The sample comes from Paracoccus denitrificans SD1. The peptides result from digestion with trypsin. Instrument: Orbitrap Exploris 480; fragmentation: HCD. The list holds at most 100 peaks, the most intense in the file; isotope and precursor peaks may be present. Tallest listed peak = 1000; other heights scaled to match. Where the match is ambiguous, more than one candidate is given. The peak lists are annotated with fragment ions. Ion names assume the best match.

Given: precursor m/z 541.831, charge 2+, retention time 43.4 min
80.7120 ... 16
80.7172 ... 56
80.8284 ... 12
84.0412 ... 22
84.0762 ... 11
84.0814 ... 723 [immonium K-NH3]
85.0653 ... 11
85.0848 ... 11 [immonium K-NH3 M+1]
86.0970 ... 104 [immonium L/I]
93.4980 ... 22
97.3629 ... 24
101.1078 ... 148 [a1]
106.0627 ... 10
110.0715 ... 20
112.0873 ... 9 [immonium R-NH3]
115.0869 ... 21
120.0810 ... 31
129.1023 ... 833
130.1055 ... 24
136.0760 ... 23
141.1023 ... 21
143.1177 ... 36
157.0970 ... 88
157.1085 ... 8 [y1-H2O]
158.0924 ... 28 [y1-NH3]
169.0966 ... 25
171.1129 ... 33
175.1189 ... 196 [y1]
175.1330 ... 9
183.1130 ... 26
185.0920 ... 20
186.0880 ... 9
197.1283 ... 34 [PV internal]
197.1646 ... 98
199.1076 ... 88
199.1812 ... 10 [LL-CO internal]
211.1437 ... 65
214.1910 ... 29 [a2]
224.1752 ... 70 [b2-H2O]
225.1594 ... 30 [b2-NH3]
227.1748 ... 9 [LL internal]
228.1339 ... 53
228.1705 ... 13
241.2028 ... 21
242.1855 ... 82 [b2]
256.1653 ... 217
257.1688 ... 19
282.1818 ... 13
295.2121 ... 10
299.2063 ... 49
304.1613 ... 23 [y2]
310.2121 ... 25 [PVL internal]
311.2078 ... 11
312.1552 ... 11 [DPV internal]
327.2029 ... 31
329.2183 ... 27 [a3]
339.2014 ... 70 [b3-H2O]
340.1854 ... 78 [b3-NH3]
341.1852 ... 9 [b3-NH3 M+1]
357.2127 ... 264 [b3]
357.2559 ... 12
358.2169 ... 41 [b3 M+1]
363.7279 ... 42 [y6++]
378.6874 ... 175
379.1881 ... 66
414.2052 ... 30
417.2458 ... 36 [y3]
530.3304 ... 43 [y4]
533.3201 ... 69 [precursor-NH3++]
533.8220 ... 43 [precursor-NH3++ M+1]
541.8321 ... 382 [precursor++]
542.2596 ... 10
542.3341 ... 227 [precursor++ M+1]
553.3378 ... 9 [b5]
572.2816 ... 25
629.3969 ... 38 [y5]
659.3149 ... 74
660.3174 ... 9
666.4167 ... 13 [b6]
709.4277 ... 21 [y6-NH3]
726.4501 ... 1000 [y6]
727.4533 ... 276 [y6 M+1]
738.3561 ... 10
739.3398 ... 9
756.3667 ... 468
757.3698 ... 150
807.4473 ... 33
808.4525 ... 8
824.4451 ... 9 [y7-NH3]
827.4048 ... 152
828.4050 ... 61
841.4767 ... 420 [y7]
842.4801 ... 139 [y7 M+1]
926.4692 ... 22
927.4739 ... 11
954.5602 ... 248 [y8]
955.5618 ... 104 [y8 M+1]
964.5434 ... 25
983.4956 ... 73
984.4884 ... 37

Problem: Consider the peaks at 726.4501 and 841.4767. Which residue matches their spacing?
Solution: Subtraction gives 115.0266, which matches the residue mass of aspartate (D) (115.0269).

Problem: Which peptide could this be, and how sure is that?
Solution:
- KLDPVLLER | near certain, 99%
Likely co-fragmented peptide: VGVAPSFSYR (2+), giving b2 157.0970, b3 256.1653, b4 327.2029, y4 572.2816, y5 659.3149, y6 756.3667, y7 827.4048, y8 926.4692, y9 983.4956